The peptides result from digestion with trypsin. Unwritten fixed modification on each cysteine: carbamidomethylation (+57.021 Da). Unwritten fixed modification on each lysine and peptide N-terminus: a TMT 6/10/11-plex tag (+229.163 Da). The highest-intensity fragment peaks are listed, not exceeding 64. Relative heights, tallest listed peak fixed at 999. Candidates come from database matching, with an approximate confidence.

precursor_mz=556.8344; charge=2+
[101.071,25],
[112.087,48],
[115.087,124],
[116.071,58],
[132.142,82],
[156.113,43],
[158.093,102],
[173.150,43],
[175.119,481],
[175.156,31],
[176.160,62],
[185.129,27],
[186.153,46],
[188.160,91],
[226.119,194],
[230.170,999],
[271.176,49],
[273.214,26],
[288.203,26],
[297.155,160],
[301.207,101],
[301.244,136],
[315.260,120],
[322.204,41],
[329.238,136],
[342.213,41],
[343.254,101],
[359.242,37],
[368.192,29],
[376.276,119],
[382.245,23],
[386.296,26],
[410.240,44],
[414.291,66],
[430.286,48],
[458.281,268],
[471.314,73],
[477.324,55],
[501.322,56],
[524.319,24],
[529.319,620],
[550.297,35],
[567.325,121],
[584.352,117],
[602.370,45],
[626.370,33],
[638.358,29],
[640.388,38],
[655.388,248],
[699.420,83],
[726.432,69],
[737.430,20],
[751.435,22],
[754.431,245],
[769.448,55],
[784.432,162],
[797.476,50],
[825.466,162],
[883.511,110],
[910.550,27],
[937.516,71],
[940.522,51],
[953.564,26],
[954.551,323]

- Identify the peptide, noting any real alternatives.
  VEAPQALR
Confidence: almost certain
Close rivals: n/a

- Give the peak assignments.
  {"101.07": "imm Q", "112.09": "imm R-NH3", "158.09": "y1-NH3", "175.12": "y1", "185.13": "AL internal", "226.12": "PQ internal", "230.17": "cleaved tag", "271.18": "y2-NH3", "288.20": "y2", "297.16": "APQ internal", "301.24": "a1", "329.24": "b1", "342.21": "y3-NH3", "359.24": "y3", "368.19": "APQA internal", "410.24": "PQAL internal", "430.29": "a2", "458.28": "b2", "501.32": "a3", "529.32": "b3", "567.33": "y5-NH3", "584.35": "y5", "626.37": "b4", "638.36": "y6-NH3", "655.39": "y6", "726.43": "a5", "754.43": "b5", "784.43": "y7", "797.48": "a6", "825.47": "b6"}

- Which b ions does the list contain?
  b1, b2, b3, b4, b5 and b6.

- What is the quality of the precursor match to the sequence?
  Error -0.9 ppm vs. calculated m/z 556.8349.

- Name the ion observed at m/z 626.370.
  The signal at m/z 626.370 corresponds to b4, namely the first 4 residues (VEAP), charge 1+.

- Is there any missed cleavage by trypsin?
  No missed sites.